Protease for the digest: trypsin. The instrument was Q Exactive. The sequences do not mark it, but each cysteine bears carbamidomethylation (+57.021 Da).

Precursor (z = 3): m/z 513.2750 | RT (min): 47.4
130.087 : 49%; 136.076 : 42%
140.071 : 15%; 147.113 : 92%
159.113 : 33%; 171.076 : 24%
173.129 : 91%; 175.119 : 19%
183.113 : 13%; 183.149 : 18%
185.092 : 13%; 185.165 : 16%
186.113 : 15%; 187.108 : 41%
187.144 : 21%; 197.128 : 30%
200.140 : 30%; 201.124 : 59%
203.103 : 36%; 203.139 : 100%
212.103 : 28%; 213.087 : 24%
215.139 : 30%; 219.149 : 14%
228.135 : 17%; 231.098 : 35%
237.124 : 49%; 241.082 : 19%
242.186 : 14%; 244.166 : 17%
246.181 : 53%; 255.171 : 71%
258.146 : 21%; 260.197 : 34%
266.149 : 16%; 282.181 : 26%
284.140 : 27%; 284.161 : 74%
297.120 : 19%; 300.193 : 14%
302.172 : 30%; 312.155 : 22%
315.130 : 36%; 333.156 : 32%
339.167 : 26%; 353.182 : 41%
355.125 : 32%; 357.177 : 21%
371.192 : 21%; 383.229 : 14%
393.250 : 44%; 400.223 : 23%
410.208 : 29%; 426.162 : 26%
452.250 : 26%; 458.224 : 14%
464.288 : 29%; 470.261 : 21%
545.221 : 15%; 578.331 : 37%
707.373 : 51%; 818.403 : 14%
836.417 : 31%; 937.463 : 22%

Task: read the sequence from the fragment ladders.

The precursor sits at m/z 513.2750 with charge 3+, so the neutral mass is 1536.803 Da.

y series, reading in from the C-terminus, initial value water plus a proton (19.018):
y1 147.113: +128.095 = K
y2 246.181: +99.068 = V
y3 393.250: +147.069 = F
y4 464.288: +71.038 = A
y5 578.331: +114.043 = N
y6 707.373: +129.042 = E
y7 836.417: +129.044 = E
y8 937.463: +101.046 = T
From: last y ion; to: whole peptide (MH+); difference: 600.35 = residues left unassigned

Starting from a proton (1.007), the b series reads from the N-terminus:
b2 187.108: +186.101 = a gap, perhaps S + V
b3 300.193: +113.085 = L/I

From b 300.193, y 937.463 and the neutral mass: 301.16 = residues left unassigned

The steps fix {186.101}L{301.16}TEENAFVK, where a mass stands for residues that they leave open. I and L are not distinguished.

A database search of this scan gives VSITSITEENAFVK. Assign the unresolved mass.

Gap 186.101 -> VS (186.100)
Gap 301.16 -> TSI (301.164)
Total: 1536.804 Da calculated, 1536.803 Da from the precursor.

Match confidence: very strong, 99%
Annotation:
m/z 130.087: y1-NH3
m/z 147.113: y1
m/z 159.113: a2
m/z 187.108: b2
m/z 197.128: y3++
m/z 246.181: y2
m/z 282.181: b3-H2O
m/z 284.161: int(SIT-H2O)
m/z 297.120: int(ENA-H2O)
m/z 300.193: b3
m/z 302.172: int(SIT)
m/z 315.130: int(ENA)
m/z 333.156: int(NAF)
m/z 383.229: b4-H2O
m/z 393.250: y3
m/z 464.288: y4
m/z 470.261: b5-H2O
m/z 578.331: y5
m/z 707.373: y6
m/z 818.403: y7-H2O
m/z 836.417: y7
m/z 937.463: y8